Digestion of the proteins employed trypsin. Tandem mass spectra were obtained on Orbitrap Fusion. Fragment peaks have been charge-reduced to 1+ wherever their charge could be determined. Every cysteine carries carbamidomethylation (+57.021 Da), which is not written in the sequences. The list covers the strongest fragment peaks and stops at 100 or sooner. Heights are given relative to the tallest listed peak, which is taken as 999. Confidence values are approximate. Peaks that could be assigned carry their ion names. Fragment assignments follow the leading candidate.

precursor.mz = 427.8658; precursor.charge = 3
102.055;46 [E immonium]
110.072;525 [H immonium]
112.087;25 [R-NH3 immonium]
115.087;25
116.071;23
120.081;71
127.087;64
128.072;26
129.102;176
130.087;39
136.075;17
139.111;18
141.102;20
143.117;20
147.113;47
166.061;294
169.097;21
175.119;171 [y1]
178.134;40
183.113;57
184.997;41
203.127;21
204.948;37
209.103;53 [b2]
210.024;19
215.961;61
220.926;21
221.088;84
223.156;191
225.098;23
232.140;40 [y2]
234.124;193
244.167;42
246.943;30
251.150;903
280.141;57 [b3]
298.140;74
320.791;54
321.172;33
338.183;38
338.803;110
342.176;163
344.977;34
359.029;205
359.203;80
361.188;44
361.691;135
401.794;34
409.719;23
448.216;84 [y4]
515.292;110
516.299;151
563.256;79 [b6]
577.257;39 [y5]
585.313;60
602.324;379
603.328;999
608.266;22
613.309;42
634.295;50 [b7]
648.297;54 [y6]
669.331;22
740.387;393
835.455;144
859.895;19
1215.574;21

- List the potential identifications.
  1) HAAPADAAESEGR (confidence 99%)

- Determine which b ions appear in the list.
  b2, b3, b6 and b7.

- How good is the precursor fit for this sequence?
  Error in ppm: +0.8 (calculated m/z 427.8655).

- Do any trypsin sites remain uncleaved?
  Zero missed sites.

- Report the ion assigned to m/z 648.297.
  m/z 648.297 is y6: the last 6 residues (AESEGR), charge 1+.